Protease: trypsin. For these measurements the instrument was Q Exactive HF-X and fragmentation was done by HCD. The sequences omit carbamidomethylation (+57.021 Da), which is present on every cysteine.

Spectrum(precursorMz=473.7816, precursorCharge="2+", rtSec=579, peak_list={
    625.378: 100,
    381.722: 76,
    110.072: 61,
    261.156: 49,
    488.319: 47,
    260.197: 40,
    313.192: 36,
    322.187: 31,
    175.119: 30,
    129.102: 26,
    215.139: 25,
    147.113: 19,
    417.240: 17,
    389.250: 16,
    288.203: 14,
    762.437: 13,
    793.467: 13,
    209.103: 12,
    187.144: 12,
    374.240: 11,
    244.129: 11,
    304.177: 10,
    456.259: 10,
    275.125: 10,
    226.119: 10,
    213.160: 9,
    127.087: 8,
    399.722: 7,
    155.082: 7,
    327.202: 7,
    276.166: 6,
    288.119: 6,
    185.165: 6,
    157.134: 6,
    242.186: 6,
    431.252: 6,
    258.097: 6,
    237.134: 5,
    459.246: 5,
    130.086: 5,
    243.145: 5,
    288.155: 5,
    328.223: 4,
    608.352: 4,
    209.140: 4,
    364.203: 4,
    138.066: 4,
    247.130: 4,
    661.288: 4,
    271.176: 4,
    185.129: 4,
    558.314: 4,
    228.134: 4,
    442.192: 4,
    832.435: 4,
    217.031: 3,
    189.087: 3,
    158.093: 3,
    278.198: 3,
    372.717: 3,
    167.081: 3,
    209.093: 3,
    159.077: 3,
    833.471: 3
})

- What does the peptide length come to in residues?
  It has 8 residues.

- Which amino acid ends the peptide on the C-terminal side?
  Arginine, R.

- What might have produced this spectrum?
  #1 LAHHVLTR: very high

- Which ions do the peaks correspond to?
  immonium H 110.072 | a2 157.134 | y1-NH3 158.093 | y1 175.119 | b2 185.129 | internal VL-CO 185.165 | internal LT-CO 187.144 | internal AH 209.103 | internal HV-CO 209.140 | internal VL 213.160 | internal LT 215.139 | internal HV 237.134 | internal HH-CO 247.130 | internal HH 275.125 | y2 276.166 | b3-H2O 304.177 | y5²⁺ 313.192 | b3 322.187 | y6-H2O²⁺ 372.717 | y6²⁺ 381.722 | y3 389.250 | y7²⁺ 417.240 | a4 431.252 | b4 459.246 | y4 488.319 | b5 558.314 | y5-NH3 608.352 | y5 625.378 | y6 762.437 | y7 833.471

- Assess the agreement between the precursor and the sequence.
  m/z calculated: 473.7827. Resulting error: -2.3 ppm.

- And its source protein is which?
  Acetylornithine aminotransferase (A0A0F7STN9), residues 359 to 366.

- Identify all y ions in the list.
  y1, y2, y3, y4, y5, y6 and y7.

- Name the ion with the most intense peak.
  m/z 625.378 is y5: the last 5 residues (HVLTR), charge 1+.